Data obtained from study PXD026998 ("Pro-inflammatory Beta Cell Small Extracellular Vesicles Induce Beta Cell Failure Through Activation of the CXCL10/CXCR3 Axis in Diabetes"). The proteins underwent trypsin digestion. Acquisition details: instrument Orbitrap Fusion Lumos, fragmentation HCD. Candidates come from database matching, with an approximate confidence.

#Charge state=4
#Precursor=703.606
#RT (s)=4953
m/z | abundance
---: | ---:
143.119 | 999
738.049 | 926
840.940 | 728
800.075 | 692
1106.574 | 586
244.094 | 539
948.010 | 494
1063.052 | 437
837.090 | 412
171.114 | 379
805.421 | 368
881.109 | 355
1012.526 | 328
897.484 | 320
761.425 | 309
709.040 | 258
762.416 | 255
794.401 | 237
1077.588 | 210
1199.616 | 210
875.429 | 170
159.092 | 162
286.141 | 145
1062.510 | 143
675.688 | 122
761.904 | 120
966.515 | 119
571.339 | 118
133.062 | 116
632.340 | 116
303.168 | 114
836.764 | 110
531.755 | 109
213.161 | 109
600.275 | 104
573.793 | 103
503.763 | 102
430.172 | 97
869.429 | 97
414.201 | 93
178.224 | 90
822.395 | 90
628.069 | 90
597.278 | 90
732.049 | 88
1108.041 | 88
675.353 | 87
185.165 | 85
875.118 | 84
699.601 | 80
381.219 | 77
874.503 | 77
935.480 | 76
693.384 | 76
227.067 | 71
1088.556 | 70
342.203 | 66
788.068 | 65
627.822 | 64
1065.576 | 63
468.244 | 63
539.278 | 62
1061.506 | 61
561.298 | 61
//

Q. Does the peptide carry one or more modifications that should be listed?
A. No, none to report.

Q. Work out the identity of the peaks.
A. 571.339 [y9++]; 693.384 [y11++]; 761.904 [y12++]; 805.421 [y13++]; 840.940 [y14++]; 897.484 [y15++]; 948.010 [y16++]; 632.340 [y16+++]; 1012.526 [y17++]; 675.353 [y17+++]; 1063.052 [y18++]; 709.040 [y18+++]; 1106.574 [y19++]; 738.049 [y19+++]; 1199.616 [y20++]; 800.075 [y20+++]; 881.109 [y22+++]; 171.114 [b2]; 286.141 [b3]; 414.201 [b4]; 600.275 [b5]; 143.119 [a2]; 185.165 [LV-CO internal]; 213.161 [LV internal]; 244.094 [DQ internal]; 342.203 [LVE internal]; 430.172 [DQW internal]; 159.092 [Imm-W]; 675.688 [y17+++ isotope]

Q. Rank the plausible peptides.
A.
  AVDQWSTETIASHEDIERLVEQVR - 99%